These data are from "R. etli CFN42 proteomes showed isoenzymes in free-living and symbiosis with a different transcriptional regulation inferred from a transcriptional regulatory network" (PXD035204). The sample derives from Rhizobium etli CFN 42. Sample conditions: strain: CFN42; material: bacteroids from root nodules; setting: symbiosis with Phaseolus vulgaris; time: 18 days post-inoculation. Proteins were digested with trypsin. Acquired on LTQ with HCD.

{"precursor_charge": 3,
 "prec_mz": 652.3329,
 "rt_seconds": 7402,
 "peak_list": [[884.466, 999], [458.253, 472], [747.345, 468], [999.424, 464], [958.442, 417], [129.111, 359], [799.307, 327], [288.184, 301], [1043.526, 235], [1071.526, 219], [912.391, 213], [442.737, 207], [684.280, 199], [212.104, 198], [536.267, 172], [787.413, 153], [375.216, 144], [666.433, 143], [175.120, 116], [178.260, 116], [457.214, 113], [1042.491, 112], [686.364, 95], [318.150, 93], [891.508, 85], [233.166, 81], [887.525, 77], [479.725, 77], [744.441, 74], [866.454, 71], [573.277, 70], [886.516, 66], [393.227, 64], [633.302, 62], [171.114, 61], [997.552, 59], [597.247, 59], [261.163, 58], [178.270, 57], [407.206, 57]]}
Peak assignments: 175.120 = y(1) +R, 458.253 = y(3) +PW, 573.277 = y(4) +D, 686.364 = y(5) +L, 787.413 = y(6) +T, 884.466 = y(7) +P, 442.737 = y(7)^2, 997.552 = y(8) +L, 407.206 = b(3) +SYR, 633.302 = b(5) +PE, 747.345 = b(6) +N, 958.442 = b(8) +PN, 479.725 = b(8)^2, 1071.526 = b(9) +L, 536.267 = b(9)^2, 866.454 = y(7)-18, 1043.526 = a(9), 212.104 = internal NP
Peptide: SYRPENPNLPTLDPWR
Est. probability: 0.99
Elemental formula: C88H131N25O26
Mass error: +3.7 ppm
Share of listed intensity explained: 56%
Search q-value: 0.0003
From protein: Probable oligopeptide ABC transporter, substrate-binding protein (RHE_PE00041, Q2K036)